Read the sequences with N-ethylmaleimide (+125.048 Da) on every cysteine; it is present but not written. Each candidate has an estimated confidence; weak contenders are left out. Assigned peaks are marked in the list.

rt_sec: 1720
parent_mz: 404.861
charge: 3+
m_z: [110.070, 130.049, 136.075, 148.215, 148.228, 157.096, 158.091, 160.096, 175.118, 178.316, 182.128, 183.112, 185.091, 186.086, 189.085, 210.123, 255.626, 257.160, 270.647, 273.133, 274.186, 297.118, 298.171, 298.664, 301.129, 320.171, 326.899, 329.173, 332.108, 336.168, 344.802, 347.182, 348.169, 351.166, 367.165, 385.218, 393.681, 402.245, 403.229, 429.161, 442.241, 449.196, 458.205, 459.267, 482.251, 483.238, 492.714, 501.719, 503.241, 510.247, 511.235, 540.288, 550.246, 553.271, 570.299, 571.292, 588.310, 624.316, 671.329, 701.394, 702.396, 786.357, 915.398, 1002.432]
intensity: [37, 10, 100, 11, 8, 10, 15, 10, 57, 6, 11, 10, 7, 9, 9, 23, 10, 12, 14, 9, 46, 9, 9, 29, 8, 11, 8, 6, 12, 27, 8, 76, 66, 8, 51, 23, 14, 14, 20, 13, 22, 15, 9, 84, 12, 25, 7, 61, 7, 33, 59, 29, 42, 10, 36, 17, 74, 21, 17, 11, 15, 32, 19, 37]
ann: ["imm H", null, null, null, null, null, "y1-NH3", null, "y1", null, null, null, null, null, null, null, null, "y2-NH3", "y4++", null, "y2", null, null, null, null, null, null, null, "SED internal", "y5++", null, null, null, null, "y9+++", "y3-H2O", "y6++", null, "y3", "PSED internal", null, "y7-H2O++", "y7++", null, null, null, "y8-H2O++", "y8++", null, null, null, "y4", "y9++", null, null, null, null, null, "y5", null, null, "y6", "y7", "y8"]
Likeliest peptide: LPSEDMHEVR
Assignment confidence: 99%
Mods: none
Elemental formula: C50H81N15O18S
Share of listed intensity explained: 40%
Backbone bonds with an ion: 9 of 9
Observed mass: 1211.561 Da
Residues whose order the peaks leave open: none

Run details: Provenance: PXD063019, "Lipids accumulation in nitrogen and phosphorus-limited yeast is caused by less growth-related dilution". Species listed for the study: Yarrowia lipolytica and Rhodotorula toruloides. Recorded for this sample: strain: IFO0880; material: cells; method: label-free data-dependent acquisition, Orbitrap Fusion Lumos. The sample was digested using trypsin. MS2 fragmentation method: HCD.